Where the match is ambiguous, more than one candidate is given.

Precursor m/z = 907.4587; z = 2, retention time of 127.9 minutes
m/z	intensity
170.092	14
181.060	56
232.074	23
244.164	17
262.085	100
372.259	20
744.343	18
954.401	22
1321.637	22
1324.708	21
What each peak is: 244.164 (y2), 262.085 (b2), 372.259 (y3), 1324.708 (y12)
Assignment: NM[+15.9949]IDGLANSYALYKPK
Reliability: 0.90
Mods: oxidation on M2
Elemental formula: C81H128N20O25S
Monoisotopic mass: 1812.9080 Da
Error: -2.9 ppm
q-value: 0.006
Residues whose order the peaks leave open: N1-M2, I3-D4, G5-Y13, P15-K16

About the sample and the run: Conditions of this sample: organism: Trichodesmium; material: colonies of mixed morphology; setting: open ocean surface, subtropical Atlantic; extract: SDS protein extract, tryptic digest. Enzyme used for proteolysis: trypsin. The mass spectrometer was Q Exactive HF.